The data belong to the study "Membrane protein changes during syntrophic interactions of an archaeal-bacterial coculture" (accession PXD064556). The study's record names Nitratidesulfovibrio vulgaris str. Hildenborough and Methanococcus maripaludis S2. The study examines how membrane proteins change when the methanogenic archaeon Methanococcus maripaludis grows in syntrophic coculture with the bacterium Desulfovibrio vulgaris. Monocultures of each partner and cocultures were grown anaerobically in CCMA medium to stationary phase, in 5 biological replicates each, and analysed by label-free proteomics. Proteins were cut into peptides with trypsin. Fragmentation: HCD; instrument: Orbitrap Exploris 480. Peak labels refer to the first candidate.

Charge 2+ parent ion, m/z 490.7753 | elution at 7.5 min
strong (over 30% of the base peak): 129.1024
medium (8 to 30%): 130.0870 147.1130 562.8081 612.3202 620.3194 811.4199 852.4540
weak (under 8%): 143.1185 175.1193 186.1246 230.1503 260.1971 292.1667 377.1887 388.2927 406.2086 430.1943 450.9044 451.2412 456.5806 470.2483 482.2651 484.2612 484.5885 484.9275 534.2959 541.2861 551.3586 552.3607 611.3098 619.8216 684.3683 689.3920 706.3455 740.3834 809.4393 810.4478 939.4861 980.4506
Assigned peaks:
147.1130: y1
388.2927: y3
689.3920: y6
852.4540: y7
292.1667: b2
706.3455: b6
129.1024: y1-H2O
130.0870: y1-NH3
482.2651: precursor-NH3^2+
Best candidate: KYADDLKK (99%)
Mass error: +2.2 ppm
Share of listed intensity explained: 50%
Backbone bonds with an ion: 5 of 7
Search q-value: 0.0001
Source protein: Anaerobic Ribonucleoside-triphosphate reductase (nrdD, Q6M0P2)
Location: 585-592
Neutral mass: 979.536 Da